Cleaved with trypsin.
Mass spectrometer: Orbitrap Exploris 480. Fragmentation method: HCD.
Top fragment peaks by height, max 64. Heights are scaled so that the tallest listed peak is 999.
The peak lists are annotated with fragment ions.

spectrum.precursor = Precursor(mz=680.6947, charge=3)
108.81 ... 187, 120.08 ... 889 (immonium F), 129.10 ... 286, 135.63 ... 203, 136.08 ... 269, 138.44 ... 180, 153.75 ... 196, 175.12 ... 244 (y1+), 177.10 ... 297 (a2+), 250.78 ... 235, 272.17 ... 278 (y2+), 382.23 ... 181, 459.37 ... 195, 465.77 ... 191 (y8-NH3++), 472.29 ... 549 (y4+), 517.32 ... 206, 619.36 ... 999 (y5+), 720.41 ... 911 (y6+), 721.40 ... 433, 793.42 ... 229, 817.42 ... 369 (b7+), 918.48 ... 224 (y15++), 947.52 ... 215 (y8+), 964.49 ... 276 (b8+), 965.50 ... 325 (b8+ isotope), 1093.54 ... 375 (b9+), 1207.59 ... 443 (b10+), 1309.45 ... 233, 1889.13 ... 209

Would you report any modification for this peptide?
No modifications to list.

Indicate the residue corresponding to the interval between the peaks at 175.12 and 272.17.
A difference of 97.05 is observed; it matches proline (P), residue mass 97.05.

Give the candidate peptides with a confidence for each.
- GFDDRLLFENLTFTVPR (prob. 99%)